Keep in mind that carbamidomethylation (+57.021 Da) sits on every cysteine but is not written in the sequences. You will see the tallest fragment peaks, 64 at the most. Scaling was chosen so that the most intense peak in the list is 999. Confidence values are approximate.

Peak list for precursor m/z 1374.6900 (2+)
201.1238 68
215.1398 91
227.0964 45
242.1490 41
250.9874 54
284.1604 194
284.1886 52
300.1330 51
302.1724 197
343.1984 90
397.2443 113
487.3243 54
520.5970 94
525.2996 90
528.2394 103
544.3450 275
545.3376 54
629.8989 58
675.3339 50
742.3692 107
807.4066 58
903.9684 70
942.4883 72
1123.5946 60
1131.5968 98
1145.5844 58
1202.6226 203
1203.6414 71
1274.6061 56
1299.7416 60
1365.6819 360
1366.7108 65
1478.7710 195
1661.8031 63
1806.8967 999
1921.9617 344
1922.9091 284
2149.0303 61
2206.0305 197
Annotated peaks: 201.1238 is b(2) | 215.1398 is int. TL | 242.1490 is int. LQ | 284.1604 is b(3)-18 | 302.1724 is b(3) | 343.1984 is int. TLQ | 397.2443 is b(4)-18 | 487.3243 is y(4) | 525.2996 is b(5)-18 | 544.3450 is y(5) | 942.4883 is b(9) | 1131.5968 is y(10) | 1202.6226 is y(11) | 1365.6819 is y(12) | 1478.7710 is y(13) | 1806.8967 is y(16) | 2149.0303 is y(19)
Assignment: TVTLQGNLDPCALYASEEEIGQLVK [probable, 90%]
PTMs: only the fixed ones
Calculated mass: 2747.3688 Da
Precursor error: -1.2 ppm
Bonds covered: 10 of 24
Source protein: Uroporphyrinogen decarboxylase (UROD, P06132)
Residues whose order the peaks leave open: T1-V2, L4-G6, N7-D9, P10-A12, S16-I20, Q22-K25

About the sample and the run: The analysed material came from Homo sapiens. Sample details: strain: K562; material: cultured cells; fraction: SCX fraction 2; method: Q Exactive, label-free. Digestion enzyme: trypsin. Spectra were acquired by HCD fragmentation.